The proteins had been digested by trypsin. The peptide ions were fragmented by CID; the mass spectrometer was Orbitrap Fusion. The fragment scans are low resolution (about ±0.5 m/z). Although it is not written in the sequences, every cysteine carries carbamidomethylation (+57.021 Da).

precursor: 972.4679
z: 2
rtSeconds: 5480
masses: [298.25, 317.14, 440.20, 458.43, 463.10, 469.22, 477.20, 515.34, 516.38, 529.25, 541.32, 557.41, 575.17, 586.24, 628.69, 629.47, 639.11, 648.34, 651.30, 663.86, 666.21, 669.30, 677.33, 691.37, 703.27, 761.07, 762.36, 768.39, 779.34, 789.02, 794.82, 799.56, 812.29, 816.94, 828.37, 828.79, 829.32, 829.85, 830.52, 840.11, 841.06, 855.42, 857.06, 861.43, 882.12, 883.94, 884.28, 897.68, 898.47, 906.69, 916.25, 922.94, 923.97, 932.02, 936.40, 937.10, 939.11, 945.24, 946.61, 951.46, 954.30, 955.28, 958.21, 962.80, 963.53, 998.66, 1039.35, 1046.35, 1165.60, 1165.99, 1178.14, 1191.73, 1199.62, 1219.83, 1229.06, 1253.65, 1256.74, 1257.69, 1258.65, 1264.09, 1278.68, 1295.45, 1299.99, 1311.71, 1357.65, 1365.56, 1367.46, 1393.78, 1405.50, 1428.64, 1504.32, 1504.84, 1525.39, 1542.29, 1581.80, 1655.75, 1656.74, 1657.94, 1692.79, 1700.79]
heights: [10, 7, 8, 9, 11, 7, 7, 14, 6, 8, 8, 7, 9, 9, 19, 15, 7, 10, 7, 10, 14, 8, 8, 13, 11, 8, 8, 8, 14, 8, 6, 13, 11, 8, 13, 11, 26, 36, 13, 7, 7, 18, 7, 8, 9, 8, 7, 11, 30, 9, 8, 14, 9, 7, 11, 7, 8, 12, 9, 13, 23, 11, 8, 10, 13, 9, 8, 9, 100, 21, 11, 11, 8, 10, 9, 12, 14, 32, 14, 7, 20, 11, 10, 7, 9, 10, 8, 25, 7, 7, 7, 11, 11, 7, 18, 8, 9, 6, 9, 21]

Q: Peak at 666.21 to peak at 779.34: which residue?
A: The spacing of 113.13 matches leucine or isoleucine (L/I), whose residue mass is 113.08.

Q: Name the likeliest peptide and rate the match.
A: YAQGMDLPAVDEDVPVPK
ID confidence: firm

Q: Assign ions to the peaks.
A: 440.20 y4; 898.47 y8; 1165.60 y11; 1278.68 y12; 1393.78 y13; 1581.80 y15; 855.42 y16++; 666.21 b6; 779.34 b7; 1405.50 b13; 1700.79 b16; 1692.79 y16-NH3; 648.34 b6-H2O; 762.36 b7-NH3; 963.53 parent-H2O++